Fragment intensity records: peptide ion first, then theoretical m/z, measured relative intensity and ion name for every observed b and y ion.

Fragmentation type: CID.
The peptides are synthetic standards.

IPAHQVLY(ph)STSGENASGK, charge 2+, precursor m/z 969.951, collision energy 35
291.166 70 y3
362.203 70 y4
419.240 100 b4
476.246 190 y5
547.299 180 b5
595.784 20 b10^2+
605.289 60 y6
639.300 10 b11^2+
646.367 490 b6
647.272 180 y12^2+
662.310 310 y7
696.806 50 y13^2+
732.332 120 b13^2+
749.342 320 y8
759.451 320 b7
760.835 140 y14^2+
789.353 190 b14^2+
824.872 140 b15^2+
829.365 999 y15^2+
850.390 200 y9
864.883 410 y16^2+
868.388 50 b16^2+
896.899 60 b17^2+
913.409 879 y17^2+
937.422 639 y10
1002.481 300 b8
1089.513 70 b9
1180.452 460 y11
1190.561 40 b10
1277.593 90 b11
1293.536 679 y12
1334.614 30 b12
1392.604 450 y13
1463.657 230 b13
1520.663 60 y14
1577.700 50 b14
1648.737 150 b15
1657.722 40 y15
1728.759 60 y16
1735.769 20 b16
1792.790 20 b17

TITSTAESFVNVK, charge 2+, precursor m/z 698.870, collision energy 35
215.139 160 b2
246.181 67 y2
316.187 160 b3
360.224 586 y3
403.219 27 b4
459.293 386 y4
497.764 40 y9^2+
504.266 107 b5
575.304 186 b6
591.804 786 y11^2+
606.361 373 y5
648.346 27 y12^2+
693.393 280 y6
791.378 133 b8
822.436 893 y7
893.473 839 y8
938.447 80 b9
994.520 293 y9
1037.515 266 b10
1081.552 346 y10
1151.558 120 b11
1182.600 999 y11
1250.626 213 b12

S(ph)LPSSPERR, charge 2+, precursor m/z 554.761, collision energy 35
175.119 30 y1
322.677 10 y5^2+
331.220 260 y2
414.720 999 y7^2+
471.262 589 y8^2+
644.347 20 y5
778.302 30 b7
934.403 10 b8

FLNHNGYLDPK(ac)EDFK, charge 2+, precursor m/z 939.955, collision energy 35
294.181 50 y2
409.208 30 y3
512.262 70 b4
538.251 30 y4
598.795 30 y9^2+
626.305 80 b5
627.306 20 y10^2+
671.333 10 b11^2+
683.326 30 b6
684.328 10 y11^2+
708.356 10 y5
752.857 80 y12^2+
793.368 20 b13^2+
805.409 999 y6
809.878 150 y13^2+
846.389 100 b7
866.902 180 b14^2+
920.436 140 y7
959.473 100 b8
1033.520 90 y8
1074.500 719 b9
1196.583 40 y9
1253.605 120 y10
1341.659 30 b11
1367.648 130 y11
1470.701 40 b12
1504.707 20 y12
1585.728 140 b13
1732.797 20 b14

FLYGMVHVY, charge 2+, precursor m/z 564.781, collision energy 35
182.081 20 y1
261.160 320 b2
281.150 20 y2
418.208 60 y3
424.223 90 b3
424.710 20 b7^2+
434.705 120 y7^2+
474.244 50 b8^2+
481.245 20 b4
491.247 10 y8^2+
517.277 90 y4
612.285 50 b5
648.317 60 y5
705.339 290 y6
711.353 40 b6
848.412 30 b7
868.402 999 y7
947.481 50 b8
981.486 20 y8

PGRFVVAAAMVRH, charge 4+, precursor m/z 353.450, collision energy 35
137.754 10 y3^3+
156.077 420 y1
156.593 60 y2^2+
206.127 140 y3^2+
229.629 50 b4^2+
252.471 30 y7^3+
271.647 340 y4^2+
279.163 260 b5^2+
285.494 40 y8^3+
307.166 390 y5^2+
311.183 60 b3
312.178 360 y2
318.517 110 y9^3+
328.698 270 b6^2+
342.684 190 y6^2+
364.216 350 b7^2+
378.203 430 y7^2+
399.735 669 b8^2+
411.246 999 y3
419.241 589 b12^3+
427.737 330 y8^2+
435.253 609 b9^2+
438.580 629 y12^3+
458.251 130 b4
477.271 30 y9^2+
500.773 60 b10^2+
542.287 350 y4
557.319 230 b5
613.324 180 y5
628.358 20 b12^2+
656.388 80 b6
657.367 30 y12^2+
684.361 60 y6
727.425 80 b7
755.398 20 y7
798.462 60 b8
869.499 20 b9

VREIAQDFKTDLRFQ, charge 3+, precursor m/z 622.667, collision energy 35
256.177 10 b2
294.145 20 y2
385.219 20 b3
390.206 10 y6^2+
406.717 10 b7^2+
450.246 40 y3
454.253 80 y7^2+
498.303 50 b4
527.788 929 y8^2+
544.298 20 b9^2+
563.330 589 y4
569.341 70 b5
585.301 50 y9^2+
594.822 120 b10^2+
652.336 450 b11^2+
678.357 200 y5
684.849 20 y11^2+
697.399 80 b6
741.391 30 y12^2+
779.405 639 y6
786.928 40 b13^2+
805.912 60 y13^2+
812.426 999 b7
860.462 20 b14^2+
907.500 100 y7
959.495 320 b8
1087.589 30 b9

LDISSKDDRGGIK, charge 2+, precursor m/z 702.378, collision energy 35
229.118 30 b2
317.218 20 y3
342.202 20 b3
374.240 30 y4
429.234 30 b4
444.749 10 y8^2+
488.265 70 y9^2+
515.762 60 b9^2+
516.266 20 b5
530.341 230 y5
531.781 230 y10^2+
572.783 30 b11^2+
588.323 999 y11^2+
629.325 100 b12^2+
644.361 40 b6
645.368 350 y6
645.836 100 y12^2+
759.388 160 b7
760.395 220 y7
874.415 180 b8
888.490 90 y8
975.522 130 y9
1030.516 50 b9
1062.554 110 y10
1087.538 10 b10
1144.559 20 b11
1175.638 20 y11
1257.643 90 b12

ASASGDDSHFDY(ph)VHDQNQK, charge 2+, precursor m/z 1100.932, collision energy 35
389.214 70 y3
488.194 10 b10^2+
489.194 60 b6
517.273 340 y4
604.221 200 b7
613.746 90 y9^2+
632.300 350 y5
691.253 60 b8
716.756 10 b13^2+
755.809 20 y11^2+
769.359 979 y6
785.286 20 b14^2+
799.325 410 y12^2+
828.312 410 b9
842.799 10 b15^2+
856.839 569 y13^2+
868.427 559 y7
906.828 20 b16^2+
914.352 70 y14^2+
942.863 200 y15^2+
963.850 290 b17^2+
975.380 320 b10
986.379 360 y16^2+
1021.897 529 y17^2+
1027.879 999 b18^2+
1065.413 150 y18^2+
1090.407 649 b11
1111.457 270 y8
1226.484 390 y9
1333.437 360 b12
1373.552 490 y10
1432.505 889 b13
1510.611 200 y11
1569.564 400 b14
1597.643 549 y12
1684.591 619 b15
1712.670 80 y13
1812.650 180 b16
1926.693 70 b17
1971.750 10 y16